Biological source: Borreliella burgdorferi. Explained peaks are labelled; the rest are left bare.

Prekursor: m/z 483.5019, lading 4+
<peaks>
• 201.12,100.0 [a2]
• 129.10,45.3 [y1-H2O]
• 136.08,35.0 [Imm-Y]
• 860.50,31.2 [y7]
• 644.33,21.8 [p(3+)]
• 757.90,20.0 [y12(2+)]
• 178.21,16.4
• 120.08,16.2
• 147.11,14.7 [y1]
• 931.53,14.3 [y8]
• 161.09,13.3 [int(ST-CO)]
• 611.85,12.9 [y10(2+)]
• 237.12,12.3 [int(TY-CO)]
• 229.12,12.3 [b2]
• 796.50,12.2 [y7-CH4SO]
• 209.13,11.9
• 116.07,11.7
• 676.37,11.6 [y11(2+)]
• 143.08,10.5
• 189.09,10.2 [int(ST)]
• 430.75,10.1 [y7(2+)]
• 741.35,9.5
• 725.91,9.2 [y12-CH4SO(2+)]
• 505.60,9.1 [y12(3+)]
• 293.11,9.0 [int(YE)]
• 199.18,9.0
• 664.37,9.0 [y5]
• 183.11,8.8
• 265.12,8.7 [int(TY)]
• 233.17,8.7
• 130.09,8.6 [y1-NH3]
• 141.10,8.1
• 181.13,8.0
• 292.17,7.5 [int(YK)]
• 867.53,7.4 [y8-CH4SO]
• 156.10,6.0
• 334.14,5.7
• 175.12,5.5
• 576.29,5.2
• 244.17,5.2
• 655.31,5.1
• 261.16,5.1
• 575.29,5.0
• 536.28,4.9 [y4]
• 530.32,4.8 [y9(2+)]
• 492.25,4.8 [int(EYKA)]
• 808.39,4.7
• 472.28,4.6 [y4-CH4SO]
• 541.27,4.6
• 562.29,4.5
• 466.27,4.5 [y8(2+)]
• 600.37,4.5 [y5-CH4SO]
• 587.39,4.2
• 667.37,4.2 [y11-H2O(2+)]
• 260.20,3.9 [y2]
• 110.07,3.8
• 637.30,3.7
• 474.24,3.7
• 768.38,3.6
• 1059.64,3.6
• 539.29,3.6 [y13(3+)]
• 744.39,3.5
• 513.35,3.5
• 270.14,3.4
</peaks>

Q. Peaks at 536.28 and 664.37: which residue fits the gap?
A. Observed difference: 128.09. Matching residue: lysine (K). Residue mass: 128.09.

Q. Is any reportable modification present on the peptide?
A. Yes, the peptide has oxidation on M14.

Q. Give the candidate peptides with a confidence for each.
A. DLSTYEYKAPVKEM(+15.99)LK, 99%

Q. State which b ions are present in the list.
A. b2.